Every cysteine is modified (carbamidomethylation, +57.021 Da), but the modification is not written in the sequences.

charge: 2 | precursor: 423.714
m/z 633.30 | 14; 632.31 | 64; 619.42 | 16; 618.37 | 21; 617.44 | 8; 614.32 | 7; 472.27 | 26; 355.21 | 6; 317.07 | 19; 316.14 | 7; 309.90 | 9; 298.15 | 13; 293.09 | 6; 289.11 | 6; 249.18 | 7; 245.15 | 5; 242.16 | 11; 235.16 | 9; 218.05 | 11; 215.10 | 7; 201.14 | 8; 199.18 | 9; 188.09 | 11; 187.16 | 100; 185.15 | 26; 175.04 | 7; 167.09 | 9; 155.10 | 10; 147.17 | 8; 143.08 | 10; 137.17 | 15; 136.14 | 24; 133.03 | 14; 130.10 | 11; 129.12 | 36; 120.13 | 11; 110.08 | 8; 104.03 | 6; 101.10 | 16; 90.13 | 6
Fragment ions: 185.15 is y1 +R[Label:13C(6)15N(4)], 316.14 is y2 +M, 472.27 is y4 +GV, 632.31 is y5 +C, 215.10 is b2 +TL, 167.09 is y1-H2O, 298.15 is y2-H2O, 614.32 is y5-H2O, 187.16 is a2, 104.03 is immonium M, 633.30 is y5 iso1
Putative IDs: {"TLCGVMR[Label:13C(6)15N(4)]": "high, 98%"}
Mods: a heavy SILAC label on R7; Calculated monoisotopic mass: 845.4127 Da; Intensity explained: 45%; Cleavages seen: 4 of 6; Organism: Homo sapiens; Neutral mass: 845.413 Da; Residues the ladder does not order: T1-L2, G4-V5

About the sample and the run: Source organism: Homo sapiens. Tandem mass spectra were obtained on Orbitrap Fusion. Fragment masses are of low resolution, good to about 0.5 m/z.